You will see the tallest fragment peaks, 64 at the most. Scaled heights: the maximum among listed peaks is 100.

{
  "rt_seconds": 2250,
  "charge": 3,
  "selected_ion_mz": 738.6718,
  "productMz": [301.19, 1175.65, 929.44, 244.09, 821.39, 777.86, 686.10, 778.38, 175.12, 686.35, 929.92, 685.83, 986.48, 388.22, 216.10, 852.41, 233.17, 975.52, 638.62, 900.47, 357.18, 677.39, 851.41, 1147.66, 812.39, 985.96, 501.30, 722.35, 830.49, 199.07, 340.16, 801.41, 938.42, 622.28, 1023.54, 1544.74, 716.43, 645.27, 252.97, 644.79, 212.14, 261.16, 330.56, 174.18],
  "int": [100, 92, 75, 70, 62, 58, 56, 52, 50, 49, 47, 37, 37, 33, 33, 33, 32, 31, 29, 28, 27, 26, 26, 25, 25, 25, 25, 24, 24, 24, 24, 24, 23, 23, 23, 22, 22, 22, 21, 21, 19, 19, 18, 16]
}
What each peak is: {"175.12": "y1", "216.10": "a2", "244.09": "b2", "357.18": "b3", "685.83": "y12^2+", "777.86": "y14^2+", "812.39": "y15-H2O^2+", "821.39": "y15^2+", "851.41": "y7", "929.44": "y17^2+", "985.96": "y18^2+"}
Potential peptides:
1) NELSESPSFSDGLHSSEHVR [90%]
Elemental formula: C92H140N28O36; Calculated monoisotopic mass: 2212.9985 Da; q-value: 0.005; Peptide ends: one end was not made by the enzyme; Order taken from the database: N1-E2, S4-E5, P7-S8, F9-L13, H14-V19

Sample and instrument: Sample from Arabidopsis thaliana. Purified TPLATE complex crosslinked with DSSO in solution, reduced, alkylated, Trypsin/LysC digested; nanoLC on 50 cm μPAC C18 column, Orbitrap Fusion Lumos data-dependent acquisition with stepped HCD. Enzymatic digestion was performed using trypsin.